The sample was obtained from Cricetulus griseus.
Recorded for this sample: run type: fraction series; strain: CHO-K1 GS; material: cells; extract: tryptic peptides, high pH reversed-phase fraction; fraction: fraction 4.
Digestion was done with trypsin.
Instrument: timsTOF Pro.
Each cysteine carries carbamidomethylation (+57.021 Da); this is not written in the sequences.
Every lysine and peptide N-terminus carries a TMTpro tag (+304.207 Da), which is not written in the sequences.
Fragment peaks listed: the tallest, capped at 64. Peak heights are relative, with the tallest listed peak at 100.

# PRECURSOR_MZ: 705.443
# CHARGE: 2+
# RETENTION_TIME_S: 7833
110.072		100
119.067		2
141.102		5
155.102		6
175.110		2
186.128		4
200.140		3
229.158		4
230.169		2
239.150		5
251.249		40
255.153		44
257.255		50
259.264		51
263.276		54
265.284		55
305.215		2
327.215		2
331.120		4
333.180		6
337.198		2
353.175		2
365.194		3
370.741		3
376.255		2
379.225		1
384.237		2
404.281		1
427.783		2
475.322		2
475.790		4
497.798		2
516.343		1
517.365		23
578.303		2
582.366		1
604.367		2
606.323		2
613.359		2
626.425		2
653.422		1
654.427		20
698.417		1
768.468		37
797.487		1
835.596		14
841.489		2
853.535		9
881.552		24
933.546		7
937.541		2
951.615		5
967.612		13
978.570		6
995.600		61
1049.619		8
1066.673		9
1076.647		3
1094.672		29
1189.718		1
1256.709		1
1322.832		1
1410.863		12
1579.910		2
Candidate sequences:
- LVHNLNVILA (very strong, 98%)
Mods: only the fixed ones | Elemental formula: C59[13C]7H113N15[15N]2O16 | Calculated mass: 1408.8727 Da | Cleavages seen: 7 of 9 | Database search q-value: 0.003 | Precursor neutral mass: 1408.871 Da
Ion assignments:
110.07: H immonium
305.22: whole tag
365.19: int(HNL)
517.37: b_2
604.37: b_8^2+
626.43: a_3
654.43: b_3
768.47: b_4
881.55: b_5
978.57: b_6-NH3
995.60: b_6
1066.67: a_7
1076.65: b_7-H2O
1094.67: b_7
1189.72: b_8-H2O